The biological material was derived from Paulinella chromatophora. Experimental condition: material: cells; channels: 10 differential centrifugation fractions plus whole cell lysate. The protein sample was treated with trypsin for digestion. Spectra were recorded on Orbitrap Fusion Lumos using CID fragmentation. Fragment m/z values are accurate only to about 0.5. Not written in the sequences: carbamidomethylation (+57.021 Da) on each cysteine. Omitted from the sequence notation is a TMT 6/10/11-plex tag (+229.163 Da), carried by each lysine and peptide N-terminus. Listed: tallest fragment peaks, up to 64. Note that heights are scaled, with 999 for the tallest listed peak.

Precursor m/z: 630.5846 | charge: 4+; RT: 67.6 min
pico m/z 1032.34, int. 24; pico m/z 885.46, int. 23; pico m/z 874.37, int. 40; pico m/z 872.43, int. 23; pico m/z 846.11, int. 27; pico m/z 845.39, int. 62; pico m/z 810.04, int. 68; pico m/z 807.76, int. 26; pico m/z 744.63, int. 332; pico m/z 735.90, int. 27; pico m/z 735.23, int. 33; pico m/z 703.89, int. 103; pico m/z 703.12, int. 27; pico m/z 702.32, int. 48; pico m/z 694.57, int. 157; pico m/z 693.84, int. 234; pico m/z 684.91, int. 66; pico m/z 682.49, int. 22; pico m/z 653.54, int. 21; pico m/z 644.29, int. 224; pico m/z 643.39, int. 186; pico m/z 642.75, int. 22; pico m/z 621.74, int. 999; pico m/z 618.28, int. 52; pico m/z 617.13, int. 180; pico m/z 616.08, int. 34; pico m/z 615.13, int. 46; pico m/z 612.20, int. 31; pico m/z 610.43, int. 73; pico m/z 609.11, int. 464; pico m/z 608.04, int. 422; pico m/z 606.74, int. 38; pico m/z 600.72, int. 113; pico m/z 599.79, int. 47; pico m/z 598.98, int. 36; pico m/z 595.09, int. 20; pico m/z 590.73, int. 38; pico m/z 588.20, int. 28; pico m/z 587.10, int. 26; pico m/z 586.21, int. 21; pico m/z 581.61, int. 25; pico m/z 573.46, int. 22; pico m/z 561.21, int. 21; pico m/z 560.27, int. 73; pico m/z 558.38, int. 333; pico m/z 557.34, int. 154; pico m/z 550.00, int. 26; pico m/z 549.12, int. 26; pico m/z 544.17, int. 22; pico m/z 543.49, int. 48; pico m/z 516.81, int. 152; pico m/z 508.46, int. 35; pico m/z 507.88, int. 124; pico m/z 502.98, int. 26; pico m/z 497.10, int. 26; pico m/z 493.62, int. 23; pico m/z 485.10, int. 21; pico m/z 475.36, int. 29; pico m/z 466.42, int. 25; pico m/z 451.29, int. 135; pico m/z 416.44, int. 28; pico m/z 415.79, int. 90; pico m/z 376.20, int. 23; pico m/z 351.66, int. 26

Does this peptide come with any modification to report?
Yes, the peptide is modified: oxidation on M19.

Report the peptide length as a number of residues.
21 residues.

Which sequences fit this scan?
TNDAAGDGTTTATVLAHAM(+15.99)VK (strong)

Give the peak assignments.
{"376.20": "y(1)", "475.36": "y(2)", "415.79": "y(5) 2+", "451.29": "y(6) 2+", "507.88": "y(7) 2+", "557.34": "y(8) 2+", "608.04": "y(9) 2+", "643.39": "y(10) 2+", "693.84": "y(11) 2+", "744.63": "y(12) 2+", "560.27": "b(3)", "702.32": "b(5)", "874.37": "b(7)", "1032.34": "b(9)", "516.81": "b(9) 2+", "703.89": "b(13) 2+", "558.38": "b(10)-H2O 2+", "609.11": "b(11)-H2O 2+", "644.29": "b(12)-H2O 2+", "561.21": "b(3) iso1", "703.12": "b(5) iso1"}

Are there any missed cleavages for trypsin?
None present.

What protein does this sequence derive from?
Chaperonin GroEL (groEL, B1X3Z7), residues 80 to 100 (not unique: other genes encoding it, 1).